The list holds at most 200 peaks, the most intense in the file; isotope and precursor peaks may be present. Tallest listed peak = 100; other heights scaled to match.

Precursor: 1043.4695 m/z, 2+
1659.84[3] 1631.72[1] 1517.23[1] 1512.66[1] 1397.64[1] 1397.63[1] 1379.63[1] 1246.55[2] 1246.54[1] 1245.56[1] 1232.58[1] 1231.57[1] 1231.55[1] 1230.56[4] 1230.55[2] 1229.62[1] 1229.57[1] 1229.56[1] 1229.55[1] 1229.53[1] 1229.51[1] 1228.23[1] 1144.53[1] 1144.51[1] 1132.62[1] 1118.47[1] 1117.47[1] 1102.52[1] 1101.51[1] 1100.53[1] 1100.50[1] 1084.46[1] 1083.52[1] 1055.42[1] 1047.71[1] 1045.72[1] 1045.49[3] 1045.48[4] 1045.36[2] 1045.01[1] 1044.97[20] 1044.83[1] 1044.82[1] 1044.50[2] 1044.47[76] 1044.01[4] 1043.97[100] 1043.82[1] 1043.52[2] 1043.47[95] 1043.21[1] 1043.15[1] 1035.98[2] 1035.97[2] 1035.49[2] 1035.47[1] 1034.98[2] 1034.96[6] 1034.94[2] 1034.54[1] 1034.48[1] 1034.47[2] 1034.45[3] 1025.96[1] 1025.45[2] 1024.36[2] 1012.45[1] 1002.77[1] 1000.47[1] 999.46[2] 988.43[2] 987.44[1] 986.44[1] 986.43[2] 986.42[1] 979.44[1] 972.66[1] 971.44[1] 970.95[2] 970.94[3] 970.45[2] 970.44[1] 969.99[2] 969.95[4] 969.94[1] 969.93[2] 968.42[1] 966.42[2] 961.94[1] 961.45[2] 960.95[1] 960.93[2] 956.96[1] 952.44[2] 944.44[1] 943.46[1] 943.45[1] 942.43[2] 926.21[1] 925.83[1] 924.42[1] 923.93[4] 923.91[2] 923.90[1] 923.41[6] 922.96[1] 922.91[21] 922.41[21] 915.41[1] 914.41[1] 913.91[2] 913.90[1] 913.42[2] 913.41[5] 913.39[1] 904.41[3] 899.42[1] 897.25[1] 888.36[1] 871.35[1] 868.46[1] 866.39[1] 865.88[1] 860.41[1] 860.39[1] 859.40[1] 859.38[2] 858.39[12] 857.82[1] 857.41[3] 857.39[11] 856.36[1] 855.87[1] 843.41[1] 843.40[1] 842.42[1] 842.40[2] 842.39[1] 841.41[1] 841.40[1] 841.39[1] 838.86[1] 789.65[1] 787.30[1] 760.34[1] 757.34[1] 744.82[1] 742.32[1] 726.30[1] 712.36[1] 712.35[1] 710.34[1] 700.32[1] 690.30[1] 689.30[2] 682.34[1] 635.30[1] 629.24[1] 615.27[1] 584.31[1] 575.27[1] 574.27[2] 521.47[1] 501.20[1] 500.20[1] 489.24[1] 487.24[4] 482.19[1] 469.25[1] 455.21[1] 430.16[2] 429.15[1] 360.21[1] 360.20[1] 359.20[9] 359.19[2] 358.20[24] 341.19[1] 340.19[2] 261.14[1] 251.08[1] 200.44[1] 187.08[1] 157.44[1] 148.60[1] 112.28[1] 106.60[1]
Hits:
#1 LEPDKEETGTEPADSEPLE: 99%
Chemical formula: C87H136N20O39
Monoisotopic mass: 2084.9274 Da
Intensity explained: 71%
Backbone bonds with an ion: 16 of 18
Source protein: Hypoxia up-regulated protein 1 (Hyou1, Q9JKR6)
Protein's organism: Mus musculus
Observed mass: 2084.924 Da
Fragment matches: 1043.97 [p²⁺ isotope], 1043.47 [p²⁺], 1044.47 [p²⁺ 2nd isotope], 358.20 [y3], 922.91 [y17²⁺ isotope], 922.41 [y17²⁺], 858.39 [y8 isotope], 857.39 [y8], 359.20 [y3 isotope], 1034.96 [p-NH3²⁺], 923.41 [y17²⁺ 2nd isotope], 913.41 [b17²⁺], 487.24 [y4], 904.41 [b17-H2O²⁺], 340.19 [b3], 923.91 [y17²⁺ 3rd isotope], 1034.47 [p-H2O²⁺], 960.93 [b18-H2O²⁺], 1035.98 [p-NH3²⁺ 2nd isotope], 986.43 [y9], 999.46 [b9], 689.30 [y6], 574.27 [y5], 942.43 [b8], 913.91 [b17²⁺ isotope], 1035.97 [p-NH3²⁺ 2nd isotope], 455.21 [b4], 856.36 [b16-NH3²⁺], 1229.55 [b11], 841.40 [b7], 615.27 [b11²⁺], 969.94 [b18²⁺], 1035.47 [p-NH3²⁺ isotope], 859.40 [y8 2nd isotope], 914.41 [b17²⁺ 2nd isotope], 987.44 [y9 isotope], 360.21 [y3 2nd isotope], 923.90 [y17²⁺ 3rd isotope], 742.32 [y7-H2O], 760.34 [y7], 855.87 [b16-H2O²⁺], 913.90 [y17-NH3²⁺], 712.35 [b6], 575.27 [y5 isotope], 968.42 [y9-H2O], 1397.64 [b13], 970.44 [b18²⁺ isotope], 1100.50 [b10], 261.14 [y2], 1245.56 [y12], 1631.72 [y15], 1144.51 [y11], 1512.66 [b14], 860.41 [y8 3rd isotope], 1379.63 [b13-H2O]

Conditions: Origin (species): Mus musculus. Sample conditions: material: pancreas; extract: endogenous peptide extract. Was there a digestion step? No, the peptides were measured without protease treatment. These spectra were measured on timsTOF HT.